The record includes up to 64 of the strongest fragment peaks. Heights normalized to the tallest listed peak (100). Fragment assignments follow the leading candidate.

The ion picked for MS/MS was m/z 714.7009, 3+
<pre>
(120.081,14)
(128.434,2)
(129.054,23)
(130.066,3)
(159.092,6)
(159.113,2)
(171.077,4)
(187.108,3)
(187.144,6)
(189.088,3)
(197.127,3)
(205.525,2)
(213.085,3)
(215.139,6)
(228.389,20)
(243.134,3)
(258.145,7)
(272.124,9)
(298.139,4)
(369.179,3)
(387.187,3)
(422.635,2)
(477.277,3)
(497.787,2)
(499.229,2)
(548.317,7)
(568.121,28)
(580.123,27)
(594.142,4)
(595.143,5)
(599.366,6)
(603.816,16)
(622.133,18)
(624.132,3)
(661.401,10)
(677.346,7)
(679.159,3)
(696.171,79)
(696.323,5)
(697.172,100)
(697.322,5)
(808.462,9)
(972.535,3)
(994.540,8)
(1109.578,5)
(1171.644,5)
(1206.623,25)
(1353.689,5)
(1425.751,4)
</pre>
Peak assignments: 477.277 is y4, 548.317 is y5 +A, 661.401 is y6 +I, 808.462 is y7 +F, 994.540 is y8 +W, 1109.578 is y9 +D, 1206.623 is y10 +P, 603.816 is y10++, 1353.689 is y11 +F, 677.346 is y11++, 189.088 is b2 +TS, 171.077 is b2-H2O, 272.124 is b3-H2O, 258.145 is int(SVA), 387.187 is int(ESVA), 120.081 is imm(F), 159.092 is imm(W)
Possible identities:
#1 TSTLESVAFPDWFIASSKR [confident, 99%]
Elemental formula: C98H148N24O30 | Precursor error: +0.7 ppm | Backbone bonds with an ion: 9 of 18 | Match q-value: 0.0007 | From protein: Interleukin-36 gamma (IL36G, Q9NZH8) | Neutral mass: 2141.081 Da | Order not shown by the fragments: T1-S2, T3-A8, S16-R19

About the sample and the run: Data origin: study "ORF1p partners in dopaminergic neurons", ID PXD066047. The study's record names Homo sapiens and Mus musculus. Conditions of this sample: material: differentiated dopaminergic neurons. The peptides result from digestion with trypsin. The instrument was Orbitrap Exploris 480, and the fragmentation method was HCD.